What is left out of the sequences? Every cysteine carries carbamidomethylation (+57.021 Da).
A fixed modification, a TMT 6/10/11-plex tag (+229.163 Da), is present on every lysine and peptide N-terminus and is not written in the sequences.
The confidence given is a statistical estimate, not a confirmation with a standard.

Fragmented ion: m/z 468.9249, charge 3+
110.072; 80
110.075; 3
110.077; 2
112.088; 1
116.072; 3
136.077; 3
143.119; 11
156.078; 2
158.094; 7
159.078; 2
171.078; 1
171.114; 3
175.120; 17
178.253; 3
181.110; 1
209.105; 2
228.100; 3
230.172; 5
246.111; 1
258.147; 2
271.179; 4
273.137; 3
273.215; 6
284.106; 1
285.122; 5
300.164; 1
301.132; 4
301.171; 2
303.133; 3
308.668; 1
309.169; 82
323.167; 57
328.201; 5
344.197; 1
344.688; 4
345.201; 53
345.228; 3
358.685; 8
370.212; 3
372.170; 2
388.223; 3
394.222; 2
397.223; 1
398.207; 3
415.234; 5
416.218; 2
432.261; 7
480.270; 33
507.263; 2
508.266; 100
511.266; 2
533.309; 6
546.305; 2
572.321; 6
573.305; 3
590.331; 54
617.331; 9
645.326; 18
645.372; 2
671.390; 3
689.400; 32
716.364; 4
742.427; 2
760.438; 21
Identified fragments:
175.12 y1+ +R
345.23 y3+ +GI
432.26 y4+ +S
533.31 y5+ +T
590.33 y6+ +G
689.40 y7+ +V
760.44 y8+ +A
345.20 b1+ +D
508.27 b2+ +Y
645.33 b3+ +H
323.17 b3++
716.36 b4+ +A
358.69 b4++
158.09 y1-NH3+
271.18 y2-NH3+
328.20 y3-NH3+
415.23 y4-NH3+
572.32 y6-H2O+
573.31 y6-NH3+
671.39 y7-H2O+
742.43 y8-H2O+
480.27 a2+
617.33 a3+
143.12 int AV-CO
159.08 int GT
171.11 int AV
181.11 int HA-CO
209.11 int HA
228.10 int GTS-H2O
246.11 int GTS
258.15 int VGT
273.14 int YH-CO
301.13 int YH
303.13 int GTSG
372.17 int YHA
110.07 Imm-H
112.09 Imm-R-NH3
136.08 Imm-Y
230.17 cleaved tag
First choice: DYHAVGTSGIR
Est. probability: 99%
Mods: only the fixed ones | Molecular formula: C58[13C]4H98N17[15N]O19 | Error: +12.0 ppm | Share of listed intensity explained: 81% | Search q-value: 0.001 | Species: Desulfitobacterium hafniense | Observed mass: 1403.753 Da | Order not shown by the fragments: G9-I10

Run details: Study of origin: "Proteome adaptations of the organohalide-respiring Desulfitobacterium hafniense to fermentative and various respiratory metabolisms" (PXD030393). organism=Desulfitobacterium hafniense DCB-2. Proteolysis was carried out with trypsin. Note that the data were acquired on Orbitrap Fusion Lumos with HCD fragmentation.